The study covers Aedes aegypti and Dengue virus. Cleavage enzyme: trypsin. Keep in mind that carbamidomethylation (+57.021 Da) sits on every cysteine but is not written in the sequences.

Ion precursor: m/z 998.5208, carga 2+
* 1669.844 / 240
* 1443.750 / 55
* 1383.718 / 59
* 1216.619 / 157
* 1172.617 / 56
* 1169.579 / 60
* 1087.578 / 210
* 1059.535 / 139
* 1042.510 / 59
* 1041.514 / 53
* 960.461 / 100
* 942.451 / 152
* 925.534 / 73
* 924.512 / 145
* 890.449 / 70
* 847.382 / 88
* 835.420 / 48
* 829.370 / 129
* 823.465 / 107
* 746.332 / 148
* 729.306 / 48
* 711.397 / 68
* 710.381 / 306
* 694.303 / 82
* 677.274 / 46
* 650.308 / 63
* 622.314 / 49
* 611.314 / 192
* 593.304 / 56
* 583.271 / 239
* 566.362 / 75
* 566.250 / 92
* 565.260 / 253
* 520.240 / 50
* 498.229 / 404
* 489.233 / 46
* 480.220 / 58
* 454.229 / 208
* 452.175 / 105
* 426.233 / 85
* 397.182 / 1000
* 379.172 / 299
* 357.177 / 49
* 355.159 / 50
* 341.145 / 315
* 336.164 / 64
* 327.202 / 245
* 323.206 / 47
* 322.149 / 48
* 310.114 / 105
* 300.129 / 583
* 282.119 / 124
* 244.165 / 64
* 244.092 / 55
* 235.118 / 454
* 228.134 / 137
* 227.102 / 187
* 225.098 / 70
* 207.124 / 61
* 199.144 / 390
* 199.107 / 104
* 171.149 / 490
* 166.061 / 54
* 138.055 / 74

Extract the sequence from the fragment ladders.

The precursor is at m/z 998.5208, its charge is 2+, and its neutral mass is 1995.027 Da.

Start at 19.018 (water plus a proton) and follow the y series from the C-terminus:
y ion 300.129: +281.111 = an open gap
y ion 397.182: +97.053 = P
y ion 498.229: +101.047 = T
y ion 611.314: +113.085 = L/I
y ion 710.381: +99.067 = V
y ion 823.465: +113.084 = L/I
y ion 924.512: +101.047 = T
y ion 1087.578: +163.066 = Y
y ion 1216.619: +129.041 = E
y ion 1443.750: +227.131 = a gap that could be A + R, or L/I + N, or Q + V
y ion 1669.844: +226.094 = a gap that could be E + P
MH+ exceeds the last y ion by 326.19, corresponding to an open gap

b ions in order from the N-terminus, measured from a proton (1.007):
b2 199.144: +198.137 = a mass that would fit V + V
b3 327.202: +128.058 = Q

What the steps support is <gap 198.137>Q<gap 226.094><gap 227.131>EYTLVLTP<gap 281.111>; they leave the rest open. Leu and Ile weigh the same, so both are written L.

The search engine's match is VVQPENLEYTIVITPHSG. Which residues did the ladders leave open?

- VV: calculated 198.137, observed 198.137
- PE: calculated 226.095, observed 226.094
- NL: calculated 227.127, observed 227.131
- HSG: calculated 281.112, observed 281.111
Its calculated mass is 1995.031 Da, and the precursor gives 1995.027.

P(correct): 0.99
Assigned peaks:
a2	171.149
internal-TP	199.107
b2	199.144
internal-PH-CO	207.124
internal-HS	225.098
internal-PE	227.102
internal-VQ	228.134
internal-PH	235.118
internal-EN	244.092
y3-H2O	282.119
y3	300.129
internal-PHS	322.149
b3	327.202
internal-TPH	336.164
internal-PEN	341.145
internal-QPE	355.159
internal-ENL	357.177
y4-H2O	379.172
y4	397.182
internal-VQPE	454.229
y5-H2O	480.220
y5	498.229
internal-NLEY	520.240
internal-PENLE	583.271
y6-H2O	593.304
y6	611.314
b6-NH3	650.308
y7	710.381
internal-PENLEY	746.332
y8	823.465
y15(2+)	835.420
y16-H2O(2+)	890.449
y9	924.512
y10	1087.578
y11	1216.619
y13	1443.750
y15	1669.844